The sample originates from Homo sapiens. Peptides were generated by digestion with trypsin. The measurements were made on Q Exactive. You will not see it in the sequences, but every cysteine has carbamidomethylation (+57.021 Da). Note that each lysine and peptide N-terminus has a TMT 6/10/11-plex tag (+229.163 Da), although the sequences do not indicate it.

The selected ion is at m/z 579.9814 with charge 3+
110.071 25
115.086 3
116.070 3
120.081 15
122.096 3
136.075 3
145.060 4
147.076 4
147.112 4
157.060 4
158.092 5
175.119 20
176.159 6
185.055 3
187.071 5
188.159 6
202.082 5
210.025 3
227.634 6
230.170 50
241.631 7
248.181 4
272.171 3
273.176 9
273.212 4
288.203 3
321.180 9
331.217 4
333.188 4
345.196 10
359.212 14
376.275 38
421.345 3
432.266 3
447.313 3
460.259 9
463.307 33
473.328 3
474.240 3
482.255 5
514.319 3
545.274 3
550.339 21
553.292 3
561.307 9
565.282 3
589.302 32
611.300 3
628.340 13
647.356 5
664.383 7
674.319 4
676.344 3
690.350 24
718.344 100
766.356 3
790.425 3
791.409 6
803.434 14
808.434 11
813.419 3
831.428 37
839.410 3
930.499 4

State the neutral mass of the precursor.
1736.922 Da, the result of (m/z minus 1.00728) times 3.

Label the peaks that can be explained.
145.060 internal GS
202.082 internal SN
230.170 tag ion
331.217 a1
359.212 b1
376.275 y1
432.266 a2
460.259 b2
463.307 y2
550.339 y3
561.307 a3
589.302 b3
647.356 y4-NH3
664.383 y4
690.350 a4
718.344 b4
790.425 y6-H2O
791.409 y6-NH3
803.434 a5
808.434 y6
813.419 b5-H2O
831.428 b5
930.499 b6

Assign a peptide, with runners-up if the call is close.
ETEELVGSNSSK (confidence 0.99)

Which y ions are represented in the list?
y1, y2, y3, y4 and y6.

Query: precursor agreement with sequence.
Using the theoretical m/z of 579.9805, one obtains an error of +1.5 ppm.

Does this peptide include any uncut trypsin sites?
The peptide contains none.

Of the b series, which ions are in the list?
b1, b2, b3, b4, b5 and b6.